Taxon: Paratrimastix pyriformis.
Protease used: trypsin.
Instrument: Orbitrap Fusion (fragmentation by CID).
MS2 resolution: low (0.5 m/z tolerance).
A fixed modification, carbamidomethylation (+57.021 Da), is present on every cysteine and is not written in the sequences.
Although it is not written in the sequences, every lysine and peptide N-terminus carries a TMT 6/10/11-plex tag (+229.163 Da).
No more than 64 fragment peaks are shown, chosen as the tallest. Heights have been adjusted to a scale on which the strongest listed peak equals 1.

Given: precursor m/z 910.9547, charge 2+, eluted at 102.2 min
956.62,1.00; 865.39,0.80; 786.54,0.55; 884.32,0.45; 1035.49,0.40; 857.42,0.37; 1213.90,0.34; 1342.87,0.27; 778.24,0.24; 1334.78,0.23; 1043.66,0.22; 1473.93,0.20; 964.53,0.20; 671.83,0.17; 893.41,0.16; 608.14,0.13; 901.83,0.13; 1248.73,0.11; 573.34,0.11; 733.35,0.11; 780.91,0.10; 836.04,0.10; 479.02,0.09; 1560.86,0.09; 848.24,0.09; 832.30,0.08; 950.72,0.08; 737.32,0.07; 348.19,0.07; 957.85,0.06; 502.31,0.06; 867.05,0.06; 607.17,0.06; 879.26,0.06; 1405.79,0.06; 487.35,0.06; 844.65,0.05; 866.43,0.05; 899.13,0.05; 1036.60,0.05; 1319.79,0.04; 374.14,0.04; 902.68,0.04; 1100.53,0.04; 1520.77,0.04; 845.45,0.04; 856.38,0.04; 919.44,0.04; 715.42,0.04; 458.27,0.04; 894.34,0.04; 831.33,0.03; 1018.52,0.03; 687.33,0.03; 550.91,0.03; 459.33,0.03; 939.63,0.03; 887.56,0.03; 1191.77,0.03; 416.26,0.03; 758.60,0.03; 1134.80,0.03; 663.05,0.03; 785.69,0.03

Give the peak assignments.
m/z 348.19: y3 +SQN
m/z 479.02: y4 +M
m/z 608.14: y5 +E
m/z 778.24: y7 +GL
m/z 865.39: y8 +S
m/z 964.53: y9 +V
m/z 1035.49: y10 +A
m/z 1134.80: y11 +V
m/z 1191.77: y12 +G
m/z 1248.73: y13 +G
m/z 1319.79: y14 +A
m/z 1520.77: y16 +SN
m/z 502.31: b3 +ASN
m/z 573.34: b4 +A
m/z 687.33: b6 +GG
m/z 786.54: b7 +V
m/z 857.42: b8 +A
m/z 956.62: b9 +V
m/z 1043.66: b10 +S
m/z 1100.53: b11 +G
m/z 1213.90: b12 +L
m/z 1342.87: b13 +E
m/z 1473.93: b14 +M
m/z 1560.86: b15 +S
m/z 1018.52: y10-NH3
m/z 939.63: b9-NH3
m/z 758.60: a7
m/z 901.83: precursor-H2O^2+
m/z 866.43: y8 13C
m/z 1036.60: y10 13C

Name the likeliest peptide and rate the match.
{"ASNAGGVAVSGLEMSQN": 0.99}

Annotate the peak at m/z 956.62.
m/z 956.62 is b9: the first 9 residues (ASNAGGVAV), charge 1+.

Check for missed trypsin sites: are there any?
No.

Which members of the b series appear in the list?
b3, b4, b6, b7, b8, b9, b10, b11, b12, b13, b14 and b15.

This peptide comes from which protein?
Glutamate dehydrogenase (PAPYR_6291, A0ABQ8UHX7), residues 370 to 386; the same sequence is also encoded elsewhere (other genes: 1).